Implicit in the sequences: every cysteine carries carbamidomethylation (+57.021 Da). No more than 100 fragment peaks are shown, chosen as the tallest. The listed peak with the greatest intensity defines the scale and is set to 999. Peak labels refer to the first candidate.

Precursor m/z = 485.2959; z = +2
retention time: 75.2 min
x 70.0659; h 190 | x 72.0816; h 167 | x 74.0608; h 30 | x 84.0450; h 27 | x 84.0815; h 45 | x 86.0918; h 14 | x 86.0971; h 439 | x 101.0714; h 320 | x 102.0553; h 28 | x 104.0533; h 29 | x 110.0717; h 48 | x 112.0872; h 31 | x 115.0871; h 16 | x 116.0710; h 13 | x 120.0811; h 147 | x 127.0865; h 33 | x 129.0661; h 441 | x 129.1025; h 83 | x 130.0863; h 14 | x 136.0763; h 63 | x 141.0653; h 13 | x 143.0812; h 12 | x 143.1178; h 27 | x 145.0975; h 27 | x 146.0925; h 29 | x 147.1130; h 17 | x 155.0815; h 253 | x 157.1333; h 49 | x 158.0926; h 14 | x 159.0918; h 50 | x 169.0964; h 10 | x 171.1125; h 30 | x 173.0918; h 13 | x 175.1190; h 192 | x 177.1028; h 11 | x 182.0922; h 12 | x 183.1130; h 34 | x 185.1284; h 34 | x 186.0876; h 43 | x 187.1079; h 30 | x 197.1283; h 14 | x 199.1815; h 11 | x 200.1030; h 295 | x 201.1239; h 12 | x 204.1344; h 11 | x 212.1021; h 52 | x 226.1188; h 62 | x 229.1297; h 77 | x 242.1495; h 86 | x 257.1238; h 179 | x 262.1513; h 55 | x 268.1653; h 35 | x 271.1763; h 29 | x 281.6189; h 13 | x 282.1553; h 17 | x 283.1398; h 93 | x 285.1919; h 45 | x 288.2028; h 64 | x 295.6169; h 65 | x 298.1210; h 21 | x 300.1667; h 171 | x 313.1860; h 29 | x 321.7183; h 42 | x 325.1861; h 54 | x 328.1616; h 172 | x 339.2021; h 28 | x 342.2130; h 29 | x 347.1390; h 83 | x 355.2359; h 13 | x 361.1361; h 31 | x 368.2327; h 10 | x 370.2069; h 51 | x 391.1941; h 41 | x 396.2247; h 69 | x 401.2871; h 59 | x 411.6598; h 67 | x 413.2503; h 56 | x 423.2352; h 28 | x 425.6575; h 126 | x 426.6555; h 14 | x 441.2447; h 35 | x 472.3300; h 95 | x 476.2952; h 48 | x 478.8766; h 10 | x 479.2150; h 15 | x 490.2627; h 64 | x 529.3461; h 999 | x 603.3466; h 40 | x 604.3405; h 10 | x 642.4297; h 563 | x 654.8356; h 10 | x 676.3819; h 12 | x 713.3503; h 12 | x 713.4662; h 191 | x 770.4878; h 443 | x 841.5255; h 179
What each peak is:
m/z 86.10: imm L/I
m/z 101.07: a2
m/z 112.09: imm R-NH3
m/z 115.09: int. AA-CO
m/z 129.07: b2
m/z 143.08: int. AA
m/z 143.12: int. LG-CO
m/z 157.13: int. AL-CO
m/z 158.09: y1-NH3
m/z 171.11: int. LG
m/z 175.12: y1
m/z 182.09: b3-H2O
m/z 185.13: int. AL
m/z 200.10: b3
m/z 229.13: a4
m/z 242.15: int. GAL
m/z 257.12: b4
m/z 271.18: y2-NH3
m/z 288.20: y2
m/z 300.17: a5
m/z 313.19: int. AGAL
m/z 321.72: y6(2+)
m/z 328.16: b5
m/z 355.24: int. LGAL
m/z 401.29: y3
m/z 413.25: a6
m/z 423.24: b6-H2O
m/z 441.24: b6
m/z 476.30: prec-H2O(2+)
m/z 529.35: y5
m/z 642.43: y6
m/z 713.47: y7
m/z 770.49: y8
m/z 841.53: y9
Interpretation: GAAGALGALLR
Posterior probability: 99%
Modifications: none
Elemental formula: C42H76N14O12
Error: +0.5 ppm
Explained intensity: 65%
Cleavages seen: 8 of 10
Source protein: Squalene synthase HpnC (hpnC, A0A3G8M0D5)
Protein positions: 268-278
Measured neutral mass: 968.577 Da
Stretches of unproven order: G1-A2, G7-A8

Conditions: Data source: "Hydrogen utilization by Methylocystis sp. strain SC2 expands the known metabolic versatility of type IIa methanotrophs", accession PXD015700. The sample comes from Methylocystis hydrogenophila. Digestion protease: trypsin. Analysis was carried out on Q Exactive.